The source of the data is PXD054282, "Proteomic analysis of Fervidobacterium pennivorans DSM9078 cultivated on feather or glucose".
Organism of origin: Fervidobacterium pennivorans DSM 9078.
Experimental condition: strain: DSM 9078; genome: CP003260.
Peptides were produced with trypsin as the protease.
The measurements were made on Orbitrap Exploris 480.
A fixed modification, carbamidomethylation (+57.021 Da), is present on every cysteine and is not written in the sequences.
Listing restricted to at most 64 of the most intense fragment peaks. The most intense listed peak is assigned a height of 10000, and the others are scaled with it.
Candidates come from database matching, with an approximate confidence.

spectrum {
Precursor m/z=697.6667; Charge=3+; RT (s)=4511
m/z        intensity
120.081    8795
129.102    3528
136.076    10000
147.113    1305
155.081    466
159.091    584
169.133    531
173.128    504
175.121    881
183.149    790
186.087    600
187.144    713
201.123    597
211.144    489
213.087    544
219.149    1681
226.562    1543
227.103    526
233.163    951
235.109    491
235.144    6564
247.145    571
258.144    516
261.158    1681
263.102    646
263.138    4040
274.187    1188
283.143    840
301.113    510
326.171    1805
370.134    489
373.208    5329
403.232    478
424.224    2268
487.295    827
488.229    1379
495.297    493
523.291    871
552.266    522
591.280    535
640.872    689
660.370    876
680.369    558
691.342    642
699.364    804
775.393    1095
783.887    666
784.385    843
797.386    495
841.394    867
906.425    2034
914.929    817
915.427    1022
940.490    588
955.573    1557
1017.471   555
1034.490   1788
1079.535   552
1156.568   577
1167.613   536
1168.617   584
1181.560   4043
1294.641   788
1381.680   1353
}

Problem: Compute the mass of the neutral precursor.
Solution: Taking the proton mass 1.00728 off the m/z and then multiplying by 3 gives 2089.978 Da.

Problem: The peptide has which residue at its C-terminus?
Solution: Arginine, R.

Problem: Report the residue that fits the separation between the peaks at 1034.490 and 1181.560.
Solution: Observed 147.070, residue mass 147.068, matched to phenylalanine (F).

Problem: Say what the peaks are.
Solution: 175.121 -> y(1), 274.187 -> y(2), 403.232 -> y(3), 660.370 -> y(5), 775.393 -> y(6), 906.425 -> y(7), 1034.490 -> y(8), 1181.560 -> y(9), 591.280 -> y(9)^2, 1294.641 -> y(10), 1381.680 -> y(11), 691.342 -> y(11)^2, 783.887 -> y(13)^2, 841.394 -> y(14)^2, 914.929 -> y(15)^2, 263.138 -> b(2), 1017.471 -> y(8)-NH3, 235.144 -> a(2), 173.128 -> int SI-CO, 186.087 -> int GQ, 201.123 -> int SI, 233.163 -> int IF-CO, 235.109 -> int FD-CO, 258.144 -> int EK, 261.158 -> int IF, 263.102 -> int FD, 301.113 -> int DGQ, 120.081 -> Imm-F, 136.076 -> Imm-Y, 784.385 -> y(13)^2 13C, 915.427 -> y(15)^2 13C

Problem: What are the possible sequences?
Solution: VYFDGQSIFQMDEKEVR [0.99]

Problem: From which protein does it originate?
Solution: ABC-type cobalamin/Fe3+-siderophore transport system, ATPase component (Ferpe_1081, H9UCE3), residues 75 to 91.

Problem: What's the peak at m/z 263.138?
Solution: Ion: b(2). m/z: 263.138. Corresponds to the first 2 residues (VY), charge 1+.

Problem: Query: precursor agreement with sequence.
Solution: The m/z calculates to 697.6666, so the error is +0.2 ppm.